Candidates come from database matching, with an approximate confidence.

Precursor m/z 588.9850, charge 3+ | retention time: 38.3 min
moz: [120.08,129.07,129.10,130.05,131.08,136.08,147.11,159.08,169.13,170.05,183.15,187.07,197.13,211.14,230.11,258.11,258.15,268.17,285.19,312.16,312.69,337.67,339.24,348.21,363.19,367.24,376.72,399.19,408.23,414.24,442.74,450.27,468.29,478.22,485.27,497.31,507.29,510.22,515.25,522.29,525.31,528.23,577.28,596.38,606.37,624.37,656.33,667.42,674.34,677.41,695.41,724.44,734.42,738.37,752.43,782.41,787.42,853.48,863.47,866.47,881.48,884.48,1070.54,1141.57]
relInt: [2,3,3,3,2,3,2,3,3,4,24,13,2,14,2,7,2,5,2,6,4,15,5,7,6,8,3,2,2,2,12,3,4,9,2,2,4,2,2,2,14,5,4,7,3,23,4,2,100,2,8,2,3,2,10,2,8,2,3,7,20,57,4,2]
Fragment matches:
- y1 +K, 147.11
- y3 +SE, 363.19
- y4 +D, 478.22
- y5 +V, 577.28
- y6 +P, 674.34
- y6^2, 337.67
- y7 +L, 787.42
- y8 +P, 884.48
- y8^2, 442.74
- y10 +GE, 1070.54
- y11 +A, 1141.57
- b2 +PL, 211.14
- b3 +G, 268.17
- b4 +V, 367.24
- b5 +T, 468.29
- b6 +G, 525.31
- b7 +V, 624.37
- b8 +A, 695.41
- b9 +G, 752.43
- b10 +E, 881.48
- y1-H2O, 129.10
- y2-H2O, 258.15
- y6-H2O, 656.33
- y8-H2O, 866.47
- b5-H2O, 450.27
- b6-H2O, 507.29
- b7-H2O, 606.37
- b9-H2O, 734.42
- b10-H2O, 863.47
- a2, 183.15
- a4, 339.24
- a6, 497.31
- a7, 596.38
- a8, 667.42
- a9, 724.44
- a10, 853.48
- AG internal, 129.07
- TG-CO internal, 131.08
- TG internal, 159.08
- PV-CO internal, 169.13
- GE internal, 187.07
- PV internal, 197.13
- AGE internal, 258.11
- PVD internal, 312.16
- PVDS internal, 399.19
- PLPVD internal, 522.29
- PVDSE internal, 528.23
Sequence: PLGVTGVAGEPLPVDSEK, 0.99
Molecular formula: C78H129N19O27
Theoretical neutral mass: 1763.9305 Da
Mass error: +1.5 ppm
Bonds covered: 15 of 17
Protein: DNA polymerase beta (POLB, P06746)
Protein's organism: Homo sapiens
Neutral mass: 1763.933 Da
Stretches of unproven order: P1-L2, S16-E17

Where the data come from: Source species: Homo sapiens. Proteolytic enzyme: trypsin. MS2 fragmentation method: HCD.